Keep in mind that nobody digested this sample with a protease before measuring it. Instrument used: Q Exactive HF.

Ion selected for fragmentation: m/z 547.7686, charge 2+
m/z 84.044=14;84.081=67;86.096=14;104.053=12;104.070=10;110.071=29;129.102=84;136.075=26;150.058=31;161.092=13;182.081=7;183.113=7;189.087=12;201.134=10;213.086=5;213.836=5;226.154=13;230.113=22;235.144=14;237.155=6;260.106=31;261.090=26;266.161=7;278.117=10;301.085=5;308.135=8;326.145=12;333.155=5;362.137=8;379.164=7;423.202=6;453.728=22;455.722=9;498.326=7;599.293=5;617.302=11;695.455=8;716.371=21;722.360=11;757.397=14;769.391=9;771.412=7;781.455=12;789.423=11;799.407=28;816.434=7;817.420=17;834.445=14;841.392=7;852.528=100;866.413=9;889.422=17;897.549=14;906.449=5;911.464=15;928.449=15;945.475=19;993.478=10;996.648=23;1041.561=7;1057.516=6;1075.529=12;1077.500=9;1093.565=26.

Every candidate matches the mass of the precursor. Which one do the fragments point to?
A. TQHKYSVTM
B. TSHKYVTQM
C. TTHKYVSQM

B; TSHKYVTQM.

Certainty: 99%
Annotated peaks: {"84.081": "imm. K-NH3", "150.058": "y1", "260.106": "y2-H2O", "110.071": "imm. H", "799.407": "b7-H2O", "261.090": "y2-NH3", "136.075": "imm. Y", "453.728": "y7(2+)", "716.371": "b6", "945.475": "b8", "817.420": "b7", "889.422": "y7-NH3", "928.449": "b8-NH3", "84.044": "imm. Q-NH3", "161.092": "a2", "104.053": "imm. M", "189.087": "b2", "326.145": "b3", "789.423": "a7", "617.302": "b5", "278.117": "y2", "993.478": "y8", "769.391": "y6", "362.137": "y3-NH3", "308.135": "b3-H2O", "379.164": "y3", "599.293": "b5-H2O", "906.449": "y7"}